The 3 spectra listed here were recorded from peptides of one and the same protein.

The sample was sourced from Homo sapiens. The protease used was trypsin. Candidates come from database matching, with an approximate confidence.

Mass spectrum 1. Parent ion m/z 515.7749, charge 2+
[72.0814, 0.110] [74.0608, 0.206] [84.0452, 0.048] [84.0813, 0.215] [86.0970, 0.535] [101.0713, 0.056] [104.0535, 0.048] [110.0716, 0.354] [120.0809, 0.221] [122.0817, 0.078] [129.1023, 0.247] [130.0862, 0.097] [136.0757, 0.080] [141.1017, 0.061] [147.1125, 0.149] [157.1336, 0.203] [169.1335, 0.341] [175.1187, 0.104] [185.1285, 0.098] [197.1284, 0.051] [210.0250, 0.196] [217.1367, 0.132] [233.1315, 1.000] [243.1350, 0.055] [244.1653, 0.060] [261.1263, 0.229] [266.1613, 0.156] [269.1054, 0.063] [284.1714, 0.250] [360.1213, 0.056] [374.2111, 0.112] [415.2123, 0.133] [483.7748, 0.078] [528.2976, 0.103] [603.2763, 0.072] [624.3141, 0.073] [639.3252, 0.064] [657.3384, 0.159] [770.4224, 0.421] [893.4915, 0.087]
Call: M[Oxidation]ILEIMHK - 0.99
Explained peaks:
- y(1) +K, 147.1125
- y(2) +H, 284.1714
- y(3) +M, 415.2123
- y(4) +I, 528.2976
- y(5) +E, 657.3384
- y(6) +L, 770.4224
- b(2) +M[Oxidation]I, 261.1263
- b(3) +L, 374.2111
- y(1)-18, 129.1023
- y(1)-17, 130.0862
- y(2)-18, 266.1613
- y(5)-18, 639.3252
- b(2)-64, 197.1284
- a(2), 233.1315
- prec-64^2, 483.7748
- internal LE, 243.1350
- internal MH, 269.1054
- imm E-18, 84.0452
- imm K-17, 84.0813
- imm L/I, 86.0970
- imm M, 104.0535
- imm H, 110.0716

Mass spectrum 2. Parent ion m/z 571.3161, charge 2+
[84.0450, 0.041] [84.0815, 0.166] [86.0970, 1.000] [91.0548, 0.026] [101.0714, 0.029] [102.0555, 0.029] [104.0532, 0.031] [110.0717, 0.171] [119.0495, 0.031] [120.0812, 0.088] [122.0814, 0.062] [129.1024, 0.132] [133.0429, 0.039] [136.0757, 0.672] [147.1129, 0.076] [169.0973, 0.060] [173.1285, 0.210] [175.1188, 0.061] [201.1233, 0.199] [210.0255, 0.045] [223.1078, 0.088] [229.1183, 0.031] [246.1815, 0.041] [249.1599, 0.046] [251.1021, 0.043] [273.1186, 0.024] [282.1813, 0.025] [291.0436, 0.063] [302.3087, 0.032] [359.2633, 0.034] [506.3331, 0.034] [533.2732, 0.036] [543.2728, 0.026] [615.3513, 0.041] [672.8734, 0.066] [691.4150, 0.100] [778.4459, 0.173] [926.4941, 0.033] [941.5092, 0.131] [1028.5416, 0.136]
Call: ISYSGQFLVK - 0.99
Explained peaks:
- y(1) +K, 147.1129
- y(2) +V, 246.1815
- y(3) +L, 359.2633
- y(4) +F, 506.3331
- y(6) +GQ, 691.4150
- y(7) +S, 778.4459
- y(8) +Y, 941.5092
- y(9) +S, 1028.5416
- b(2) +IS, 201.1233
- y(1)-18, 129.1024
- a(2), 173.1285
- internal SY-28, 223.1078
- internal SY, 251.1021
- internal SGQ, 273.1186
- imm Q-17, 84.0450
- imm K-17, 84.0815
- imm L/I, 86.0970
- imm Q, 101.0714
- imm F, 120.0812
- imm Y, 136.0757

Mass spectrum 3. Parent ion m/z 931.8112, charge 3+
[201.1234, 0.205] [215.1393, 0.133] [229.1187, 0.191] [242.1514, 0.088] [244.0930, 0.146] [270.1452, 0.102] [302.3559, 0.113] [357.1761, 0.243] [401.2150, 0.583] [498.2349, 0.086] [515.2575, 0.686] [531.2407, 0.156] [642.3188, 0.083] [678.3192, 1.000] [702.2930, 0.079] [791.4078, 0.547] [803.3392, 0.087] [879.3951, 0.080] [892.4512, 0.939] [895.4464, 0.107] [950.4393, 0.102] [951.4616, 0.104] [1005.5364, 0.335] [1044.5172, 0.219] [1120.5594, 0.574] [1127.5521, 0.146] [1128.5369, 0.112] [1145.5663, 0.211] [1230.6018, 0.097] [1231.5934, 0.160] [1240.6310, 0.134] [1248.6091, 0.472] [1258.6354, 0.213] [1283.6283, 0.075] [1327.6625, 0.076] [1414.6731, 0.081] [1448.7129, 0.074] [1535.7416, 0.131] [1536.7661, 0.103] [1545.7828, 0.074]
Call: VEQDTETKITISSLQDLTLYNPER - 0.99
Explained peaks:
- y(3) +PER, 401.2150
- y(4) +N, 515.2575
- y(5) +Y, 678.3192
- y(6) +L, 791.4078
- y(7) +T, 892.4512
- y(8) +L, 1005.5364
- y(9) +D, 1120.5594
- y(10) +Q, 1248.6091
- b(2) +VE, 229.1187
- b(3) +Q, 357.1761
- b(6) +DTE, 702.2930
- b(7) +T, 803.3392
- b(9) +KI, 1044.5172
- b(10) +T, 1145.5663
- b(11) +I, 1258.6354
- b(14) +SSL, 1545.7828
- y(4)-17, 498.2349
- y(10)-18, 1230.6018
- y(10)-17, 1231.5934
- b(10)-18, 1127.5521
- b(10)-17, 1128.5369
- b(11)-18, 1240.6310
- b(12)-18, 1327.6625
- a(2), 201.1234
- internal IT, 215.1393
- internal LQ, 242.1514
- internal QD, 244.0930

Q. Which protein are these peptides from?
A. Insulin-like growth factor 2 mRNA-binding protein 1 (IGF2BP1, Q9NZI8).

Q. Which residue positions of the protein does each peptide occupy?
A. ISYSGQFLVK (27-36), MILEIMHK (259-266), VEQDTETKITISSLQDLTLYNPER (302-325).

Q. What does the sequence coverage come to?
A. 7% of the protein: 42 of 577 residues.